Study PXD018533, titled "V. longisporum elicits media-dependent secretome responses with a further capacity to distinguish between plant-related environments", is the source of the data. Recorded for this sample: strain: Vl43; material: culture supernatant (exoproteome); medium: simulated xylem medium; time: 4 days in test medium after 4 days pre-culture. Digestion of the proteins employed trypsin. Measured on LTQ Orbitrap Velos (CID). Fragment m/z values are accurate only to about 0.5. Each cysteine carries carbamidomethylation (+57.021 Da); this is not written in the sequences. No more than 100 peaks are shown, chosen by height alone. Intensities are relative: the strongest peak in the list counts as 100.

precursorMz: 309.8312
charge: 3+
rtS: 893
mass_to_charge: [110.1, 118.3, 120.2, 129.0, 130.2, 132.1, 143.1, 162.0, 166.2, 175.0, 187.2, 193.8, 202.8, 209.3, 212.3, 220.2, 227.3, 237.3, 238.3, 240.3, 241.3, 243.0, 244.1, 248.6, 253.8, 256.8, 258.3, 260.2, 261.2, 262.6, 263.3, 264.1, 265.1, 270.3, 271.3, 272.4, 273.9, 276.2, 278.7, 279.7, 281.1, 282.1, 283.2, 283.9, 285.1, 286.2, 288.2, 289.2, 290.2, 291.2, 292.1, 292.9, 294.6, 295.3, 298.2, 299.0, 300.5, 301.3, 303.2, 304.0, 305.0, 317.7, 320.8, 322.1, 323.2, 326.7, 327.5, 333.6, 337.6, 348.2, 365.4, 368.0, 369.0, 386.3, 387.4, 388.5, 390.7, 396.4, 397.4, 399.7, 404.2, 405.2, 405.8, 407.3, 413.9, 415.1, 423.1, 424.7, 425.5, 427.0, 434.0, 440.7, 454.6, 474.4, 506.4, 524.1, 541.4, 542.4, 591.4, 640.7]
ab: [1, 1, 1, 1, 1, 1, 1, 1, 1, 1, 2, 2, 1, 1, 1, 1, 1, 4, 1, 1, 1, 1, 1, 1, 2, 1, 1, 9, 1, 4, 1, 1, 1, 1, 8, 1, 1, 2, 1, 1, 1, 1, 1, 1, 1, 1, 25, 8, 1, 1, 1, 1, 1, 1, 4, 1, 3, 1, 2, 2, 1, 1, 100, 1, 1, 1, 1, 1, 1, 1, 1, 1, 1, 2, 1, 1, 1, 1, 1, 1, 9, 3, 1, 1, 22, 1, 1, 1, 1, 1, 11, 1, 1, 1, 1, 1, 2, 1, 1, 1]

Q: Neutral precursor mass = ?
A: A neutral mass of 926.472 Da follows from (m/z − 1.00728) × 3.

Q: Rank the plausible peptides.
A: TWVHQTR
ID confidence: 0.99

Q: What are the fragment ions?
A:
276.2  y2
404.2  y3
271.3  y4²⁺
320.8  y5²⁺
413.9  y6²⁺
288.2  b2
386.3  y3-H2O
253.8  b4-H2O²⁺
260.2  a2
304.0  prec-H2O³⁺
387.4  y3-H2O 13C
405.2  y3 13C

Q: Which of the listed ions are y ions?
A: y2, y3, y4, y5 and y6.